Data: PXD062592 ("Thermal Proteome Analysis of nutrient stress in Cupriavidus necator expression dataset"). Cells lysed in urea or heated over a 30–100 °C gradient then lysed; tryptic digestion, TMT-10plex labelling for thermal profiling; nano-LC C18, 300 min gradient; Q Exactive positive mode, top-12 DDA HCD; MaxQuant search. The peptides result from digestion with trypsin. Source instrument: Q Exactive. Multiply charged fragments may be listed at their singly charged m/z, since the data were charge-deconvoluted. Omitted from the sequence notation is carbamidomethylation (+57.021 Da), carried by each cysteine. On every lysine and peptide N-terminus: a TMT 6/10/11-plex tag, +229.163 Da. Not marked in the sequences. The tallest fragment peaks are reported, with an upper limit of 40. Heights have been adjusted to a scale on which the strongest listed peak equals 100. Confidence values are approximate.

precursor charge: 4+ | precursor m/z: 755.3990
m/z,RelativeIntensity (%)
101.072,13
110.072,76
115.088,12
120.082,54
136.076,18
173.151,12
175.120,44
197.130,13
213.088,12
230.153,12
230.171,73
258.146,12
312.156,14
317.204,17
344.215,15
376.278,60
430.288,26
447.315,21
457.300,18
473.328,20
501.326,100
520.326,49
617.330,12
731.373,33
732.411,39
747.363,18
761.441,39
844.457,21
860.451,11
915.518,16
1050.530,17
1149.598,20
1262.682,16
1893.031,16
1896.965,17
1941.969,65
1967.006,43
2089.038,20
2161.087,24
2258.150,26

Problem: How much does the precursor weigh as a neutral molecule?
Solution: 3017.567 Da. Working: subtract the proton mass 1.00728 from the m/z, then multiply by 4.

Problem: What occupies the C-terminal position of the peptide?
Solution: Arginine, symbol R.

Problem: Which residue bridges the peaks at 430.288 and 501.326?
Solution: The residue mass of alanine (A) is 71.037, which matches the gap of 71.038.

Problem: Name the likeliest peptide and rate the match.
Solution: {"SLAPYPGHAYSRPEADFVVPDVFVR": "99%"}

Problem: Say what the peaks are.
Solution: H immonium (110.072), F immonium (120.082), Y immonium (136.076), y1 (175.120), int VP (197.130), int PD (213.088), intact tag (230.171), int VPD (312.156), b1 (317.204), b2 (430.288), a3 (473.328), b3 (501.326), y4 (520.326), y6 (732.411), b5 (761.441), b7 (915.518), b16 (1941.969), y17 (1967.006), b17 (2089.038), y19 (2161.087), y20 (2258.150)

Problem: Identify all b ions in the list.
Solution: b1, b2, b3, b5, b7, b16 and b17.